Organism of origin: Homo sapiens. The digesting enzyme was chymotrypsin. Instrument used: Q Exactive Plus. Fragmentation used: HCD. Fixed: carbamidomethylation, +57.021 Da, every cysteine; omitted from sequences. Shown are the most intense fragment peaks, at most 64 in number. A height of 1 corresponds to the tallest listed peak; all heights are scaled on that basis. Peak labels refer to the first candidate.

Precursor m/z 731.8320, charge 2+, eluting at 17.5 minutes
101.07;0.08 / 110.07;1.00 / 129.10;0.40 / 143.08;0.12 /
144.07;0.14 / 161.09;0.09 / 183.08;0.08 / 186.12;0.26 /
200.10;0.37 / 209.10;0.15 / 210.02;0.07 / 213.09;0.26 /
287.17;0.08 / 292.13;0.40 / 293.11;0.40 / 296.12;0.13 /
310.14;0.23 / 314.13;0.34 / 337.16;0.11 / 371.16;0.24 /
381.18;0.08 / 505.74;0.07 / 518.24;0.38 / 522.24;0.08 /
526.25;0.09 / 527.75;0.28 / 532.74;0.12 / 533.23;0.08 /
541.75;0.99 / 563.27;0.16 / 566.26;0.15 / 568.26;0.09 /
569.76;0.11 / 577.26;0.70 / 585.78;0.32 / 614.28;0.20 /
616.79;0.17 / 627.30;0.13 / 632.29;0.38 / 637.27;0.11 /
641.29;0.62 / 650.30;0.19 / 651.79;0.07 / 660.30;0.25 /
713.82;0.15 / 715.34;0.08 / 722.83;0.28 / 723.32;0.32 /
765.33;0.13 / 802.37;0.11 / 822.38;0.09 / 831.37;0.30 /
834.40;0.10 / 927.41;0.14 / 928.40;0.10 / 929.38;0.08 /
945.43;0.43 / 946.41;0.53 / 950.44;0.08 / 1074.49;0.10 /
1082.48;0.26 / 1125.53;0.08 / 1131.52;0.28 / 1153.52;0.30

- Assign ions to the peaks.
  - 310.14: y2 +QY
- 381.18: y3 +A
- 518.24: y4 +H
- 831.37: y8
- 946.41: y9 +D
- 1074.49: y10 +K
- 1131.52: y11 +G
- 566.26: y11^2
- 616.79: y12^2 +T
- 660.30: y13^2 +S
- 144.07: b1 +[+42.0106]-T
- 632.29: b6
- 945.43: b10
- 1082.48: b11 +H
- 541.75: b11^2
- 1153.52: b12 +A
- 577.26: b12^2
- 641.29: b13^2 +Q
- 292.13: y2-H2O
- 293.11: y2-NH3
- 929.38: y9-NH3
- 651.79: y13-NH3^2
- 213.09: b2-H2O
- 314.13: b3-H2O
- 371.16: b4-H2O
- 614.28: b6-H2O
- 927.41: b10-H2O
- 928.40: b10-NH3
- 532.74: b11-H2O^2
- 533.23: b11-NH3^2
- 568.26: b12-H2O^2
- 1125.53: a12
- 722.83: precursor-H2O^2
- 723.32: precursor-NH3^2
- 186.12: int. GK
- 200.10: int. AQ
- 209.10: int. HA
- 287.17: int. TGK
- 337.16: int. AQH
- 101.07: imm. Q
- 110.07: imm. H

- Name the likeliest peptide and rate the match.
    [+42.0106]-TSTGKDGGAQHAQY 99%

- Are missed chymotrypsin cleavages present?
  No, none.

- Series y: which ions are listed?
  y2, y3, y4, y8, y9, y10, y11, y12 and y13.

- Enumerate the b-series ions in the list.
  b1, b6, b10, b11, b12 and b13.